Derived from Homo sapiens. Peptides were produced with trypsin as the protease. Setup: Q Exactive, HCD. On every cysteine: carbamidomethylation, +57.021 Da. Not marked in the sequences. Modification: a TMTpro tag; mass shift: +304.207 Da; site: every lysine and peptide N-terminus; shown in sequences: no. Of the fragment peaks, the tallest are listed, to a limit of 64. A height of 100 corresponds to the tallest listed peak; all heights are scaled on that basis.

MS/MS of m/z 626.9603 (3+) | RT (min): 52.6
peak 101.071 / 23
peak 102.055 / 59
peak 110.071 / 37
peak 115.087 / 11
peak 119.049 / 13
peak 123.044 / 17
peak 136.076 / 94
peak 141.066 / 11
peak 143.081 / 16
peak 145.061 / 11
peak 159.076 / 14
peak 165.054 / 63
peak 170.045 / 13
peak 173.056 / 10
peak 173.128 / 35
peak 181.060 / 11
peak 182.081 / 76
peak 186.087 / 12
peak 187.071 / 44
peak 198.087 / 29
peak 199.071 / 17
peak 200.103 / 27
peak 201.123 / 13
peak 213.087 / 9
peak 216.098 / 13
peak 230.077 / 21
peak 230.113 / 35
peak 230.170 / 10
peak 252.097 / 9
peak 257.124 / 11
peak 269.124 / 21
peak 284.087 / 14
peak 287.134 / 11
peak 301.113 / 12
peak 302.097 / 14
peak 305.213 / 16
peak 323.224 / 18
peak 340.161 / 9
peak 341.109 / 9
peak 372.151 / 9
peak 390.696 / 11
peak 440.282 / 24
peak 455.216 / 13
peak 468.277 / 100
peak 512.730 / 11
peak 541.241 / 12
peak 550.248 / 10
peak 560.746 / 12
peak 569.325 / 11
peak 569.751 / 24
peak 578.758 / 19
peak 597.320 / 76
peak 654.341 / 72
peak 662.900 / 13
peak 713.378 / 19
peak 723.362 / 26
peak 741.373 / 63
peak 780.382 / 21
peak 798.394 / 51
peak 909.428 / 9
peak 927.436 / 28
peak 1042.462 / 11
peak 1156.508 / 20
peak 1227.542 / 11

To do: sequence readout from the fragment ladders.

Precursor at m/z 626.9603 and 3+, hence neutral mass 1877.859 Da.

y series, read from the C-terminus, starting from water plus a proton (19.018):
y1 182.081: +163.063 = Y
y(n) 723.362: +541.281 = a stretch of undetermined residues
y(n) 780.382: +57.020 = G
From: last y ion; to: whole peptide (MH+); difference: 1098.48 = a stretch of undetermined residues

b series from the N-terminal end, starting value H+ (1.007):
b1 468.277: +467.270 = Y with the terminal +304.21
b2 597.320: +129.043 = E
b3 654.341: +57.021 = G
b4 741.373: +87.032 = S
b5 798.394: +57.021 = G
b6 927.436: +129.042 = E
b7 1042.462: +115.026 = D
b(n) 1156.508: +114.046 = perhaps N, or G + G
b(n) 1227.542: +71.034 = A

Joining the ladders at b 1042.462 and y 780.382: 57.03 = G
Joining the ladders at b 1227.542 and y 182.081: 470.25 = a stretch of undetermined residues

That gives YEGSGEDGGA{470.25}Y; these steps do not settle the rest.

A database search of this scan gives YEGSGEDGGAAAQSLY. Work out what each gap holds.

470.25: AAQSL, 470.249 by calculation
Its calculated mass is 1877.860 Da, and the precursor gives 1877.859.

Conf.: 99%
Identified fragments:
imm. Q: 101.071
imm. E: 102.055
int AA-CO: 115.087
imm. Y: 136.076
int AA: 143.081
int GS: 145.061
int EG-CO: 159.076
int DG: 173.056
int SL-CO: 173.128
y1: 182.081
int GGA: 186.087
int EG: 187.071
int QS-H2O: 198.087
int AQ: 200.103
int SL: 201.123
int QS: 216.098
int DGG: 230.077
int GGAA: 257.124
int AQS-H2O: 269.124
int GED-H2O: 284.087
int AQS: 287.134
int DGGA: 301.113
int GED: 302.097
intact tag: 305.213
a1: 440.282
b1: 468.277
a2: 569.325
b2: 597.320
b3: 654.341
a4: 713.378
y7: 723.362
b4: 741.373
y8: 780.382
b5: 798.394
b6-H2O: 909.428
b6: 927.436
b7: 1042.462
b9: 1156.508
b10: 1227.542